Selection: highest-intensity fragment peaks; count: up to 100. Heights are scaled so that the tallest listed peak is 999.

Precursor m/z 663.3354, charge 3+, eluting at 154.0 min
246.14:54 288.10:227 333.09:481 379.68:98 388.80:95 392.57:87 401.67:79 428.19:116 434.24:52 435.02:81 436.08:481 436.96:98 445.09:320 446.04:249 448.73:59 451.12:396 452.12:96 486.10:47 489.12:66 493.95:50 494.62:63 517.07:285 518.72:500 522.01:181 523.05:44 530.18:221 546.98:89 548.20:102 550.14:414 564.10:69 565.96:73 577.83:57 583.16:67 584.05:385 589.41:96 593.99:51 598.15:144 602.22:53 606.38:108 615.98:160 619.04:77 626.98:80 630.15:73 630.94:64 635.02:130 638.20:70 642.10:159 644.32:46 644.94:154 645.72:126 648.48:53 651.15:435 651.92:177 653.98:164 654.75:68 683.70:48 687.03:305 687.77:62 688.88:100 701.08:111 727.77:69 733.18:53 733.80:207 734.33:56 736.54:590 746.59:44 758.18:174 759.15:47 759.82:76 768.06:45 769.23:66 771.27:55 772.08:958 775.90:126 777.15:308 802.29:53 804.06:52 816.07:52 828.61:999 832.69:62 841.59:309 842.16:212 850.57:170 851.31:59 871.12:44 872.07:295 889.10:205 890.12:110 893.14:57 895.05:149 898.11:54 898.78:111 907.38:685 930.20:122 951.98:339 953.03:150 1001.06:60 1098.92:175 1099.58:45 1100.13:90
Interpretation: [+304.2071]-ALAESIFGDEESM[+15.9949]IR
Probability: 90%
Modified residues: a TMTpro tag on the N-terminus and oxidation on M13; Calculated monoisotopic mass: 1986.9893 Da; Intensity explained: 28%; Cleavages seen: 9 of 14; Precursor neutral mass: 1986.984 Da
Peak annotations: 907.38 [b14^2] | 518.72 [b7^2] | 651.15 [y5] | 550.14 [y9^2] | 951.98 [y8] | 841.59 [b13-H2O^2] | 777.15 [b12^2] | 288.10 [y2] | 733.80 [b11^2] | 522.01 [y4] | 758.18 [b5-H2O] | 850.57 [b13^2] | 953.03 [y8 13C] | 895.05 [y7] | 546.98 [b8^2] | 435.02 [y3] | 489.12 [b2] | 759.15 [b5-H2O 13C] | 523.05 [y4 13C]

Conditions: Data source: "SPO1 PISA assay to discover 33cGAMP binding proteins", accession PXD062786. organism=Bacillus phage SPO1. Conditions of this sample: material: phage-infected cell lysate; extract: soluble protein after heat treatment (PISA); multiplexed conditions: buffer control, 3′3′-cGAMP 200 µM, 3′3′-cGG 200 µM; heat gradient 48–58 °C. Proteins were subjected to digestion with trypsin. How were the spectra acquired? On Orbitrap Eclipse, using CID. Fragment masses are of low resolution, good to about 0.5 m/z.